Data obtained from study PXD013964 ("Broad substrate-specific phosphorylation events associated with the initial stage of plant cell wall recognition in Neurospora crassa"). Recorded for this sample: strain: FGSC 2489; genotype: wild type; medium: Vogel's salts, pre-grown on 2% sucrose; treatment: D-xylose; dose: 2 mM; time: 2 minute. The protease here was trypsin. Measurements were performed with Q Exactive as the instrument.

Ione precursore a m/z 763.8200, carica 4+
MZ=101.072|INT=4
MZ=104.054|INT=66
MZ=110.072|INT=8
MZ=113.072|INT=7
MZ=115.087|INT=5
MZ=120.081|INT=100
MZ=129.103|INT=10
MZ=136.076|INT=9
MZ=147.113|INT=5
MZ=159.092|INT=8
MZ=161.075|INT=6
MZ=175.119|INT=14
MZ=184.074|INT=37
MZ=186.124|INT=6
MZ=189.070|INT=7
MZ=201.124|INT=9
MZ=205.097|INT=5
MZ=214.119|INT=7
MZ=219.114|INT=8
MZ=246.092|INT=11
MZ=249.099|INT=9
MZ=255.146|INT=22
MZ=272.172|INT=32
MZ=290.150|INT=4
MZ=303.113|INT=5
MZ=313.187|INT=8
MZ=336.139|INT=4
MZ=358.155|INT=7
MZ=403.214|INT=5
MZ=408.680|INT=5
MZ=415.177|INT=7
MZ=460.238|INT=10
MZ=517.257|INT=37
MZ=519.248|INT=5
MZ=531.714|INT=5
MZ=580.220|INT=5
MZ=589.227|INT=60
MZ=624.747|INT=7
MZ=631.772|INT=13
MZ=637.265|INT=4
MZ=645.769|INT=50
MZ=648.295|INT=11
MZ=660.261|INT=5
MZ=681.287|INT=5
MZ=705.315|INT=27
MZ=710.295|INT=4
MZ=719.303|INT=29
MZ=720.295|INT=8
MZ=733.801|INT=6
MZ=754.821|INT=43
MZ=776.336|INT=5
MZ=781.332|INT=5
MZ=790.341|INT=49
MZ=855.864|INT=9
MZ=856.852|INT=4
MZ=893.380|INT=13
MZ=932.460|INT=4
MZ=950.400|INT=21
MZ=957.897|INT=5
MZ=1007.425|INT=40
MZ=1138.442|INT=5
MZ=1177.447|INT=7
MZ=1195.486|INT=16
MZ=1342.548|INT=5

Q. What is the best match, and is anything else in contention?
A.
#1 GGGHGAHGANMDDIFAAMFGMGGMGGMGGMPR, probability 99%

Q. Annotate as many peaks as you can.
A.
  104.054 immonium M
  110.072 immonium H
  120.081 immonium F
  161.075 internal GM-CO
  175.119 y1
  189.070 internal GM
  205.097 internal FG
  219.114 internal FA
  246.092 internal NM
  255.146 y2-NH3
  272.172 y2
  290.150 internal FAA
  303.113 internal GMGG
  336.139 internal MFG
  403.214 y3
  408.680 b10++
  460.238 y4
  517.257 y5
  531.714 b12++
  580.220 b13-H2O++
  589.227 b13++
  645.769 b14++
  648.295 y6
  705.315 y7
  710.295 b15-H2O++
  719.303 b15++
  754.821 b16++
  781.332 b17-H2O++
  790.341 b17++
  855.864 b18++
  893.380 y9
  950.400 y10
  957.897 b20++
  1007.425 y11
  1177.447 b13
  1195.486 y13
  1342.548 y14

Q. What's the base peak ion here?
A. m/z 120.081 is due to immonium F, that is, the immonium ion of phenylalanine.